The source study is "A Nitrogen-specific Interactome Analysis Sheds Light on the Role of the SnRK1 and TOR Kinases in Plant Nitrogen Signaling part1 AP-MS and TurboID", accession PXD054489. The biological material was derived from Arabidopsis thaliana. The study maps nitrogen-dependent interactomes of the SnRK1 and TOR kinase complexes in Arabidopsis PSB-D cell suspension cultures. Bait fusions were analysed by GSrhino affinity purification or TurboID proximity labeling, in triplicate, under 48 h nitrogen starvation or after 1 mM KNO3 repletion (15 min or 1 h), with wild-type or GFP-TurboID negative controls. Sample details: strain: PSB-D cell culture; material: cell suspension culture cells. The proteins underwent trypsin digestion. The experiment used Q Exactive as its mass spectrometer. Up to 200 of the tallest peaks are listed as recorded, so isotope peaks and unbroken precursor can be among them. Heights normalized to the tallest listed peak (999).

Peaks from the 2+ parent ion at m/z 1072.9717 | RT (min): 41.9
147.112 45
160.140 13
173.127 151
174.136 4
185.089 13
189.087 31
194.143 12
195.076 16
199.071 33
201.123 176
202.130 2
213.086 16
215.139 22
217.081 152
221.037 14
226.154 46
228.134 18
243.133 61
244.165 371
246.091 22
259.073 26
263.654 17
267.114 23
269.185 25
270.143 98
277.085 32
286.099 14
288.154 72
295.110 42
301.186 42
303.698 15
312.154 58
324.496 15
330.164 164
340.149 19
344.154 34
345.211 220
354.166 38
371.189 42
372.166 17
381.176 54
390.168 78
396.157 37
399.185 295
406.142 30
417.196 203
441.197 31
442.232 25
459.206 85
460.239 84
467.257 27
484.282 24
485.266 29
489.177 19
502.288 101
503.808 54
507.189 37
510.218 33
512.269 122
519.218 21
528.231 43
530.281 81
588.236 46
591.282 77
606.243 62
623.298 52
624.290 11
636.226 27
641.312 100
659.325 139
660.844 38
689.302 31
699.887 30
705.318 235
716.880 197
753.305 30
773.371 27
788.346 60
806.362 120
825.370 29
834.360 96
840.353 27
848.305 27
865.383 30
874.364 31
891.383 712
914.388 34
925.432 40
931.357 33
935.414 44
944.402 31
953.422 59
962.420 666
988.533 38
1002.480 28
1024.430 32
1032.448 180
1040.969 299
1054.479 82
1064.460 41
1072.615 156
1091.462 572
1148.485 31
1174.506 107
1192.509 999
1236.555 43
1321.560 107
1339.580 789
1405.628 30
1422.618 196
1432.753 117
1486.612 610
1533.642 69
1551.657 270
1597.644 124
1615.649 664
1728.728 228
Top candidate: SLSELEM(ox)FTEAGENMDTPK - 99%
Modified residues: oxidation on M7
Error: -0.0 ppm
Backbone bonds with an ion: 17 of 18
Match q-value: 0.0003
Peak annotations: 147.112: y(1)+ | 244.165: y(2)+ | 345.211: y(3)+ | 460.239: y(4)+ | 591.282: y(5)+ | 705.318: y(6)+ | 834.360: y(7)+ | 891.383: y(8)+ | 962.420: y(9)+ | 1091.462: y(10)+ | 1192.509: y(11)+ | 1339.580: y(12)+ | 1486.612: y(13)+ | 1615.649: y(14)+ | 1728.728: y(15)+ | 201.123: b(2)+ | 288.154: b(3)+ | 417.196: b(4)+ | 530.281: b(5)+ | 659.325: b(6)+ | 806.362: b(7)+ | 953.422: b(8)+ | 1054.479: b(9)+ | 226.154: y(2)-H2O+ | 442.232: y(4)-H2O+ | 874.364: y(8)-NH3+ | 944.402: y(9)-H2O+ | 1174.506: y(11)-H2O+ | 1321.560: y(12)-H2O+ | 1551.657: y(14)-CH4SO+ | 1597.644: y(14)-H2O+ | 270.143: b(3)-H2O+ | 399.185: b(4)-H2O+ | 512.269: b(5)-H2O+ | 641.312: b(6)-H2O+ | 788.346: b(7)-H2O+ | 935.414: b(8)-H2O+ | 1422.618: b(13)-H2O+ | 173.127: a(2)+ | 502.288: a(5)+ | 925.432: a(8)+ | 1040.969: precursor-CH4SO++ | 1064.460: precursor-NH3++ | 189.087: int(SE-CO) | 199.071: int(SE-H2O) | 215.139: int(EL-CO) | 217.081: int(SE) | 243.133: int(EL) | 246.091: int(NM) | 259.073: int(EM(ox)-H2O) | 267.114: int(M(ox)F-CO) | 277.085: int(EM(ox)) | 295.110: int(M(ox)F) | 312.154: int(LSE-H2O) | 330.164: int(LSE) | 390.168: int(LEM(ox)) | 396.157: int(M(ox)FT) | 459.206: int(SELE)